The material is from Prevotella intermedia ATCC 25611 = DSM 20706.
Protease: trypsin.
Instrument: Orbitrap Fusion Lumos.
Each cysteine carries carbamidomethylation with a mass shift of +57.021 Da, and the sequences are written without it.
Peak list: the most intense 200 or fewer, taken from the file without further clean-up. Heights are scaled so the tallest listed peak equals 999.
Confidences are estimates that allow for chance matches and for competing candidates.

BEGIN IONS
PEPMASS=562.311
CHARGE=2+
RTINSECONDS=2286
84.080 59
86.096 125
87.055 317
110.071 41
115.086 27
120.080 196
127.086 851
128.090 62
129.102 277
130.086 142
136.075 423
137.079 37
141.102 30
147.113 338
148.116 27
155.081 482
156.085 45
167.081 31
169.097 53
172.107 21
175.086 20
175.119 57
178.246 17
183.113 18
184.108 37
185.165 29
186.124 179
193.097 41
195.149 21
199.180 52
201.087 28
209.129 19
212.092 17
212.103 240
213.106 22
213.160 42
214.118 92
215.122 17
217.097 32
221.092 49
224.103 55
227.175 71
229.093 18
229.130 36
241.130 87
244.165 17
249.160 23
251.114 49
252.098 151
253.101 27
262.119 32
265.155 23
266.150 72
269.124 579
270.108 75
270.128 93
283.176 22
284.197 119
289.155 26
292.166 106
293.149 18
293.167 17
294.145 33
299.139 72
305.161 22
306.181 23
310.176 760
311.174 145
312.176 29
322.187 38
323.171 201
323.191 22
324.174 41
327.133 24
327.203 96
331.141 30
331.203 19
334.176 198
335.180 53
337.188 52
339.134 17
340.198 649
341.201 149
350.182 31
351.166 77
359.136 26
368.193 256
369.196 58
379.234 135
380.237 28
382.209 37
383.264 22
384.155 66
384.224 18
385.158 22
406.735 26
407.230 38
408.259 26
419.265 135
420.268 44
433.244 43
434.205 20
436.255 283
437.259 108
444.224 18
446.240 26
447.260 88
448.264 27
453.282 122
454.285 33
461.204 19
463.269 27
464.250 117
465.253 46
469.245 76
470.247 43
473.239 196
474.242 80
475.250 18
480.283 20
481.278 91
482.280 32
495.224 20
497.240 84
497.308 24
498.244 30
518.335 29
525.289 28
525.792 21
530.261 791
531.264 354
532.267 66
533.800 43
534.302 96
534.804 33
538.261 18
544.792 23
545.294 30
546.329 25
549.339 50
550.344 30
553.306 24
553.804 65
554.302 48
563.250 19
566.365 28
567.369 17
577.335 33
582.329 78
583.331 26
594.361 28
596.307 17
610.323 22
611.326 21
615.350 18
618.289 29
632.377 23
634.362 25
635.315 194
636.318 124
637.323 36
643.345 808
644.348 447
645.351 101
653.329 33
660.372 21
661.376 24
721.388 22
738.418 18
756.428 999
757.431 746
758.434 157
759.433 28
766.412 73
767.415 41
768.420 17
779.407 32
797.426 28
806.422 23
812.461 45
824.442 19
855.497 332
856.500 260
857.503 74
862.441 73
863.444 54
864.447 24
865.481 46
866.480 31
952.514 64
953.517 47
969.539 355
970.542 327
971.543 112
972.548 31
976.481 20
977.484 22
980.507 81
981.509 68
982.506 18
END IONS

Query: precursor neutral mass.
Take the m/z, subtract 1.00728, multiply what remains by 2, and you get 1122.607 Da.

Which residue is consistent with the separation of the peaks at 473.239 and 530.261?
It works out to 57.022, which fits glycine (G) (residue mass 57.021).

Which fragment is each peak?
147.113,y1
310.176,y2
473.239,y3
530.261,y4
643.345,y5
756.428,y6
855.497,y7
969.539,y8
533.800,y9^2+
155.081,b2
269.124,b3
368.193,b4
481.278,b5
594.361,b6
129.102,y1-H2O
130.086,y1-NH3
292.166,y2-H2O
293.149,y2-NH3
952.514,y8-NH3
525.289,y9-NH3^2+
251.114,b3-H2O
252.098,b3-NH3
350.182,b4-H2O
351.166,b4-NH3
463.269,b5-H2O
464.250,b5-NH3
577.335,b6-NH3
634.362,b7-NH3
797.426,b8-NH3
127.086,a2
241.130,a3
340.198,a4
453.282,a5
566.365,a6
553.306,p-H2O^2+
184.108,int. PN-CO
185.165,int. VL-CO
186.124,int. NV-CO
193.097,int. GY-CO
199.180,int. LL-CO
212.103,int. PN
213.160,int. VL
214.118,int. NV
221.092,int. GY
227.175,int. LL
284.197,int. LLG
299.139,int. YY-CO
311.174,int. PNV
327.133,int. YY
327.203,int. NVL
334.176,int. LGY
383.264,int. VLLG
384.155,int. GYY
447.260,int. LLGY
497.240,int. LGYY
84.080,Imm-K-NH3
86.096,Imm-L/I
87.055,Imm-N
136.075,Imm-Y
128.090,a2 iso1
137.079,Imm-Y iso1
148.116,y1 iso1
156.085,b2 iso1
213.106,int. PN iso1
215.122,int. NV iso1
253.101,b3-NH3 iso1
270.128,b3 iso1
293.167,y2-H2O iso1
312.176,int. PNV iso1
335.180,int. LGY iso1
341.201,a4 iso1
369.196,b4 iso1
385.158,int. GYY iso1
448.264,int. LLGY iso1
454.285,a5 iso1
465.253,b5-NH3 iso1
474.242,y3 iso1
475.250,y3 iso2
482.280,b5 iso1
498.244,int. LGYY iso1
525.792,y9-NH3^2+ iso1
531.264,y4 iso1
532.267,y4 iso2
567.369,a6 iso1
644.348,y5 iso1
645.351,y5 iso2
757.431,y6 iso1
758.434,y6 iso2
759.433,y6 iso3
856.500,y7 iso1
857.503,y7 iso2
953.517,y8-NH3 iso1
970.542,y8 iso1
971.543,y8 iso2
972.548,y8 iso3

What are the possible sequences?
1) GPNVLLGYYK - 99%

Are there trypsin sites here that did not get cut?
Count: 0.

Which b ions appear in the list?
b2, b3, b4, b5 and b6.

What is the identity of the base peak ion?
Ion: y6. m/z: 756.428. Corresponds to the last 6 residues (LLGYYK), charge 1+.